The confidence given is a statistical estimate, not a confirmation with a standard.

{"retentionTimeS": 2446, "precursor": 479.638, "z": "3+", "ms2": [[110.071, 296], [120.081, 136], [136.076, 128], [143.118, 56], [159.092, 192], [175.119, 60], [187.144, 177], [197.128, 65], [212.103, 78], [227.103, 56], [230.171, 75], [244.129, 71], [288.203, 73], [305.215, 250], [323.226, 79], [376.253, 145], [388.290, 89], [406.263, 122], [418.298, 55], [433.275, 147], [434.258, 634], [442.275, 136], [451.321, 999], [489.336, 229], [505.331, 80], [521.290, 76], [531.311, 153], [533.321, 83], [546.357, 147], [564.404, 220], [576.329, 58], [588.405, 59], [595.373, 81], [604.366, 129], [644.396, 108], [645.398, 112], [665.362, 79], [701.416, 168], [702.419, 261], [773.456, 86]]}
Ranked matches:
1. (tmtpro)-EPLGATIK(tmtpro) (prob. 99%)
Chemical formula: C53[13C]14H115N11[15N]4O18
Calculated monoisotopic mass: 1435.8896 Da
Cleavages seen: 6 of 7
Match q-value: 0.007
Protein's organism: Homo sapiens
Order not shown by the fragments: A5-T6
Labelled peaks: 305.215 (intact tag), 406.263 (a1), 434.258 (b1), 451.321 (y1), 531.311 (b2), 564.404 (y2), 644.396 (b3), 701.416 (b4)

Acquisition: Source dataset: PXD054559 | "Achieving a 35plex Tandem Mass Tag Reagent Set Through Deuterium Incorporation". Sampled organism(s): Homo sapiens. Sample conditions: material: cells. Digestion enzyme: trypsin. Fragmentation: HCD.